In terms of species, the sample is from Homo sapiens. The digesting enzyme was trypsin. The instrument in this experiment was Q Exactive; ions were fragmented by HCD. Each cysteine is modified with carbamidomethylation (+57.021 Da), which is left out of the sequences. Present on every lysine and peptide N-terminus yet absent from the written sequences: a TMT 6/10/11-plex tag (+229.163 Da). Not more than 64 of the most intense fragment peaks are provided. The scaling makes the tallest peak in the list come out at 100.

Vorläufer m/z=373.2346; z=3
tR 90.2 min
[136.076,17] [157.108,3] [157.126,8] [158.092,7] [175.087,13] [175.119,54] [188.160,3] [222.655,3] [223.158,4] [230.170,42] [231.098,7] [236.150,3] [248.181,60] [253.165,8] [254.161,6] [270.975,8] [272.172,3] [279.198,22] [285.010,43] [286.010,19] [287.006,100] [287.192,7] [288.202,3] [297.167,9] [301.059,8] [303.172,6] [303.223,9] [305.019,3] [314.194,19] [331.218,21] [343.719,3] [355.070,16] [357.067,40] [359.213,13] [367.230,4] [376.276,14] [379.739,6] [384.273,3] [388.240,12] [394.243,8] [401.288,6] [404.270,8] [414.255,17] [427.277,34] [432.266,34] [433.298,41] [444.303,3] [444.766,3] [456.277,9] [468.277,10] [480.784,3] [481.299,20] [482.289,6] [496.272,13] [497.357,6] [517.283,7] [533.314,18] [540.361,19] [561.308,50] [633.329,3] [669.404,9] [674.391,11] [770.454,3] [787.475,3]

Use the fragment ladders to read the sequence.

The precursor sits at m/z 373.2346 with charge 3+, so the neutral mass is 1116.682 Da.

Here is the b series, read from the N-terminus and starting from a proton (1.007):
b1 331.218: +330.211 = T with the terminal +229.16
b2 432.266: +101.048 = T
b3 561.308: +129.042 = E
b4 674.391: +113.083 = L/I
b5 787.475: +113.084 = L/I
From the final b ion to the whole peptide (MH+ minus water): 312.20 = possibly R + R

What the steps support is TTELL{312.20}; they leave the rest open. L stands for leucine or isoleucine, which have the same mass.

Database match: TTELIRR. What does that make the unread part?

312.20 Da is RR, whose residues add up to 312.202.
Its calculated mass is 1116.682 Da, and the precursor gives 1116.682.

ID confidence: high
Explained peaks:
y1-H2O: 157.11
y1-NH3: 158.09
y1: 175.12
y3^2: 222.66
whole tag: 230.17
y4^2: 279.20
a1: 303.22
y2-NH3: 314.19
b1: 331.22
y5^2: 343.72
p-H2O^3: 367.23
y6^2: 394.24
a2: 404.27
b2-H2O: 414.26
y3-NH3: 427.28
b2: 432.27
y3: 444.30
a3: 533.31
y4-NH3: 540.36
b3: 561.31
y5-NH3: 669.40
b4: 674.39
y6-NH3: 770.45
b5: 787.48